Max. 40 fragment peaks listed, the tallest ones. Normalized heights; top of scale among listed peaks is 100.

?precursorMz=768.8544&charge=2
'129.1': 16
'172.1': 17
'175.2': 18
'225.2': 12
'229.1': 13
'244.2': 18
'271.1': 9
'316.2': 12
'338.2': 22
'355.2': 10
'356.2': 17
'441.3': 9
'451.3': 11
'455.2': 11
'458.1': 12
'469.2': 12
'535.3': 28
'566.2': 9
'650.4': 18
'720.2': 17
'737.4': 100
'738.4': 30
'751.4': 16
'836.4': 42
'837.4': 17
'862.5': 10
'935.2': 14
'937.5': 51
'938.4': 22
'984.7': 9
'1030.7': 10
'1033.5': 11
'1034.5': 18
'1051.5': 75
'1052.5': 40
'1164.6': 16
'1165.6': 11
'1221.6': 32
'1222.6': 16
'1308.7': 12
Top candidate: NGGSGLNTVSDSSWR 99%
Mods: none | Formula: C62H97N21O25 | Bonds covered: 11 of 14 | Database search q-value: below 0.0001 | Source protein: E3 ubiquitin-protein ligase MARCHF7 (Marchf7, Q9WV66) | Position in protein: 107-121
Annotation:
'129.1': 16 [unknown]
'172.1': 17 [b2]
'175.2': 18 [y1]
'225.2': 12 [unknown]
'229.1': 13 [b3]
'244.2': 18 [unknown]
'271.1': 9 [unknown]
'316.2': 12 [b4]
'338.2': 22 [unknown]
'355.2': 10 [b5-H2O]
'356.2': 17 [b5-NH3]
'441.3': 9 [unknown]
'451.3': 11 [unknown]
'455.2': 11 [unknown]
'458.1': 12 [unknown]
'469.2': 12 [b6-NH3]
'535.3': 28 [y4]
'566.2': 9 [unknown]
'650.4': 18 [y5]
'720.2': 17 [y6-NH3]
'737.4': 100 [y6]
'738.4': 30 [y6 iso1]
'751.4': 16 [unknown]
'836.4': 42 [y7]
'837.4': 17 [y7 iso1]
'862.5': 10 [unknown]
'935.2': 14 [unknown]
'937.5': 51 [y8]
'938.4': 22 [y8 iso1]
'984.7': 9 [unknown]
'1030.7': 10 [unknown]
'1033.5': 11 [y9-H2O]
'1034.5': 18 [y9-NH3]
'1051.5': 75 [y9]
'1052.5': 40 [y9 iso1]
'1164.6': 16 [y10]
'1165.6': 11 [y10 iso1]
'1221.6': 32 [y11]
'1222.6': 16 [y11 iso1]
'1308.7': 12 [y12]

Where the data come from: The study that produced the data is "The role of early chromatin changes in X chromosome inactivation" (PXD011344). The biological source of the sample is Mus musculus. Sample details: strain: TX1072 female embryonic stem cell line or derived clone; material: embryonic stem cell nuclear extract; extract: anti-FLAG immunoprecipitation, on-bead digest. The digest was prepared with trypsin. Instrument: Orbitrap Fusion, HCD. Fragment tolerance: 0.5 m/z.